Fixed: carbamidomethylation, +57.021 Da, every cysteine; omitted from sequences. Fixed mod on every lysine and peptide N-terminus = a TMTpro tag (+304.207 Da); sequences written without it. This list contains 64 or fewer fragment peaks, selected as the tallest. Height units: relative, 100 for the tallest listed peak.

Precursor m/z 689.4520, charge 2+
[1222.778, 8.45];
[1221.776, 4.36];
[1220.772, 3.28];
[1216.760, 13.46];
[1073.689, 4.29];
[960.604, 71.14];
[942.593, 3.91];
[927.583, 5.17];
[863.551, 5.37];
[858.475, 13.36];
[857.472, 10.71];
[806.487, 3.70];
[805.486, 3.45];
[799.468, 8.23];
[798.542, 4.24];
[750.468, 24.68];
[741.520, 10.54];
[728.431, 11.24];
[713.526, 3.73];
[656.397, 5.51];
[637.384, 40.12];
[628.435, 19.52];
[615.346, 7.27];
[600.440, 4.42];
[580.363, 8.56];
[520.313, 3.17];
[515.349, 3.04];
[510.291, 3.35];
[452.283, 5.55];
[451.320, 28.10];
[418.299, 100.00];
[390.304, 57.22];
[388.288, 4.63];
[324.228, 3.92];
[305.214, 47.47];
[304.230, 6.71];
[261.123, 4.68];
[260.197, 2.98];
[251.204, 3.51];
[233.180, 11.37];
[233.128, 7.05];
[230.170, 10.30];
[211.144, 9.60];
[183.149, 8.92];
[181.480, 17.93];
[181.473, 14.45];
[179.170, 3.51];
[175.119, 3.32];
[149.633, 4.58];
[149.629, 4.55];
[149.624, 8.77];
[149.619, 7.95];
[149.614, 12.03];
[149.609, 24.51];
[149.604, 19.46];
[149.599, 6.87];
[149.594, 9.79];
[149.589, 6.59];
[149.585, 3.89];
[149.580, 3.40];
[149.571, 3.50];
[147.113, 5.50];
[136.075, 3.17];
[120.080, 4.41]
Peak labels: {"y(1)": 451.320, "y(2)": 580.363, "y(3)": 637.384, "y(4)": 750.468, "y(5)": 863.551, "y(6)": 960.604, "b(1)": 418.299, "b(2)": 515.349, "b(3)": 628.435, "b(4)": 741.520, "b(5)": 798.542, "b(6)": 927.583, "y(6)-18": 942.593, "a(1)": 390.304, "a(3)": 600.440, "a(4)": 713.526, "internal PL-28": 183.149, "internal PL": 211.144, "internal PLL": 324.228, "internal PLLGE": 510.291, "intact tag": 305.214}
Candidate: LPLLGEK
Match confidence: 0.85
Close rivals: LPILGEK (0.05); IPLIGEK (0.05)
PTMs: only the fixed ones; Mass error: +0.4 ppm; Share of listed intensity explained: 59%; Bonds covered: 6 of 6; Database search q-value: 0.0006; Neutral mass: 1376.889 Da; Stretches of unproven order: none

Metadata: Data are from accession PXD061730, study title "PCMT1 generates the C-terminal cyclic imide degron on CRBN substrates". Species in the dataset: Homo sapiens and Mus musculus. Digested with trypsin. Recorded with HCD fragmentation (instrument: Orbitrap Eclipse).